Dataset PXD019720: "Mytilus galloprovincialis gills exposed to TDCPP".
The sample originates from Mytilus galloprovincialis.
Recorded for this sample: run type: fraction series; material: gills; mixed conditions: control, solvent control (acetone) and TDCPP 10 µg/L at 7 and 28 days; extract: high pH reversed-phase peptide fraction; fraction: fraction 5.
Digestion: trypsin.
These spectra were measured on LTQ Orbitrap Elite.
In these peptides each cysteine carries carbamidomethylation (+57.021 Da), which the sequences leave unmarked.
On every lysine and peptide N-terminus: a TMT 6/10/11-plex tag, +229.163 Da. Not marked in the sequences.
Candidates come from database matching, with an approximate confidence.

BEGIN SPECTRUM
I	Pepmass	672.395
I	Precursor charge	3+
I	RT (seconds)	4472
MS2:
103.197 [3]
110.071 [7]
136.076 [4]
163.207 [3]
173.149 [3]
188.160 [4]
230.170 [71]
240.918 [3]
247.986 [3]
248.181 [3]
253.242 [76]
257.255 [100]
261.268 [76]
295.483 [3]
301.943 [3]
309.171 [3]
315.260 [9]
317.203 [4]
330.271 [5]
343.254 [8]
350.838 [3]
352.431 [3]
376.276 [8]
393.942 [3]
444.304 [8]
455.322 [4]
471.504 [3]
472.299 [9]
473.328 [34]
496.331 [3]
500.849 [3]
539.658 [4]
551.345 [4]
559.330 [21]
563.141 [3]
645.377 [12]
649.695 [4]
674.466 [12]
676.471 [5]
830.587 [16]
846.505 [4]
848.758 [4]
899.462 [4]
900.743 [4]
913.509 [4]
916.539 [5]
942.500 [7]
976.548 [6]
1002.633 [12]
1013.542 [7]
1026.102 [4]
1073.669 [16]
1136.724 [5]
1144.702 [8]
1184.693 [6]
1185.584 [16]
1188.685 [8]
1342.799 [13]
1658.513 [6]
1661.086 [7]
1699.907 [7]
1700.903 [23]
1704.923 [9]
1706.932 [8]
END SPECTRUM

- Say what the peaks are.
  m/z 376.276: y1+
m/z 473.328: y2+
m/z 830.587: y3+
m/z 1002.633: y5+
m/z 1073.669: y6+
m/z 1144.702: y7+
m/z 1342.799: y9+
m/z 343.254: b1+
m/z 472.299: b2+
m/z 559.330: b3+
m/z 942.500: b7+
m/z 1013.542: b8+
m/z 1185.584: b10+
m/z 315.260: a1+
m/z 444.304: a2+
m/z 230.170: intact tag

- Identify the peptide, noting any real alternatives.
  {"IESNPTAAGDKPK": "secure, 99%"}

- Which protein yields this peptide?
  Peptidyl-prolyl cis-trans isomerase (MGAL_10B022338, A0A8B6C6Z2), residues 170 to 182.

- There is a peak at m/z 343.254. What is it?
  The peak at m/z 343.254 is the ion b1+, which here means the first residue (I), charge 1+.

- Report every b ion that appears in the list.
  b1, b2, b3, b7, b8 and b10.

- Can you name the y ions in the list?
  y1, y2, y3, y5, y6, y7 and y9.